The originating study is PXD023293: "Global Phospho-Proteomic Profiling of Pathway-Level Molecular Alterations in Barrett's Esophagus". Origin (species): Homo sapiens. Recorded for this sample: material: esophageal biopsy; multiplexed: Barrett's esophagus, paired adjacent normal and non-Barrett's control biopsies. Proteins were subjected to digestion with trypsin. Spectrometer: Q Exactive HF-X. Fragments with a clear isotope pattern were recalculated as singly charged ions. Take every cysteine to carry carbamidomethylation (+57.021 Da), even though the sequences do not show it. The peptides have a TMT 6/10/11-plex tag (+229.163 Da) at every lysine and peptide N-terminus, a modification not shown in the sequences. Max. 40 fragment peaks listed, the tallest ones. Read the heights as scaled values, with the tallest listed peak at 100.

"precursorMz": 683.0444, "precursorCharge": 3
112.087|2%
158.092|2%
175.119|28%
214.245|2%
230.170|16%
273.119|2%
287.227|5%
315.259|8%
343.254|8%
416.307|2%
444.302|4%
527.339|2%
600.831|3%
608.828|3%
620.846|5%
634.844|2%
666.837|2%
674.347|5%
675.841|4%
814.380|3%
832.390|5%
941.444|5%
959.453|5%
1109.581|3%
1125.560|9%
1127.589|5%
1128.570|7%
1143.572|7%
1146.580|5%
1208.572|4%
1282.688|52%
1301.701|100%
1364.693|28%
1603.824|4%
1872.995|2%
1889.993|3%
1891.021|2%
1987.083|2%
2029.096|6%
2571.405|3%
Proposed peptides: {"LKESEEANEDLRR": 0.90}
Modified residues: only the fixed ones
Elemental formula: C80[13C]8H149N23[15N]2O30
Precursor error: +0.1 ppm
Cleavages seen: 3 of 12
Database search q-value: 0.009
Observed mass: 2046.111 Da
Residues the ladder does not order: K2-D10, L11-R12
Ions assigned: 175.119 is y1, 230.170 is intact tag, 343.254 is b1, 315.259 is a1, 444.302 is y3, 1603.824 is b10, 1872.995 is b12, 112.087 is imm. R-NH3, 158.092 is y1-NH3